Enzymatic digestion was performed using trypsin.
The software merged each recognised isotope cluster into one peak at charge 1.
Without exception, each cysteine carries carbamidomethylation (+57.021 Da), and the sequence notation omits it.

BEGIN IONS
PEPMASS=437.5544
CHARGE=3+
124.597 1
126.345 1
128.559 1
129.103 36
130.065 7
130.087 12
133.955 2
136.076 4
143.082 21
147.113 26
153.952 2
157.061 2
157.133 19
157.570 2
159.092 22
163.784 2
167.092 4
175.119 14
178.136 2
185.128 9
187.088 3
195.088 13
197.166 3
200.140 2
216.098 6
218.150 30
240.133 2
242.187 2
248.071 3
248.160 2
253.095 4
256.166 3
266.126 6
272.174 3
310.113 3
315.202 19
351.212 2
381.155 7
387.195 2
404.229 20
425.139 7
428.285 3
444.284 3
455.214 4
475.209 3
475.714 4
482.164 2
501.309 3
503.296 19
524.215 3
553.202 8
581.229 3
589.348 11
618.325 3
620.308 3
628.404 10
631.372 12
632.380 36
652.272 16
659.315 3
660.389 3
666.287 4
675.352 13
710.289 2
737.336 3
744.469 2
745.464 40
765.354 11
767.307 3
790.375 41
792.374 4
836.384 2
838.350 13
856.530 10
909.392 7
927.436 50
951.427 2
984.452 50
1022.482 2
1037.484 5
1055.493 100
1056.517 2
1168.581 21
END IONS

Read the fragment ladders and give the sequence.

The precursor has m/z 437.5544 and charge 3+, which gives a neutral mass of 1309.641 Da.

y ladder as read from the C-terminus, with water plus a proton (19.018) as the base:
y1 147.113: +128.095 = K
y2 218.150: +71.037 = A
y3 404.229: +186.079 = W
y4 503.296: +99.067 = V
y5 618.325: +115.029 = possibly D
y6 675.352: +57.027 = G
y7 790.375: +115.023 = D
y8 927.436: +137.061 = H
y9 984.452: +57.016 = G
y10 1055.493: +71.041 = A
y11 1168.581: +113.088 = L/I
MH+ exceeds the last y ion by 142.07, corresponding to possibly A + A

b fragments, read from the N-terminus, starting with one proton (1.007):
b2 143.082: +142.075 = possibly A + A
b3 256.166: +113.084 = L/I

That gives {142.075}LAGHDG{115.029}VWAK; these steps do not settle the rest. Each L may be isoleucine.

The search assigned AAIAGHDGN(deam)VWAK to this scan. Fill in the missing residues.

142.075: AA, 142.074 by calculation
115.029: N(deam), 115.027 by calculation
Total: 1309.641 Da calculated, 1309.641 Da from the precursor.

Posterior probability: 99%
Fragment ions: y1+ = 147.113, y2+ = 218.150, y3+ = 404.229, y4+ = 503.296, y5+ = 618.325, y6+ = 675.352, y7+ = 790.375, y8+ = 927.436, y9+ = 984.452, y10+ = 1055.493, y11+ = 1168.581, y12++ = 620.308, b2+ = 143.082, b3+ = 256.166, y1-H2O+ = 129.103, y1-NH3+ = 130.087, y2-H2O+ = 200.140, y8-H2O++ = 455.214, y10-H2O+ = 1037.484, int AI-CO = 157.133, int GH-CO = 167.092, int AI = 185.128, int GH = 195.088, int HD = 253.095, int AGH = 266.126, int GHD = 310.113, int AGHD = 381.155, int HDGN(deam) = 425.139, immonium W = 159.092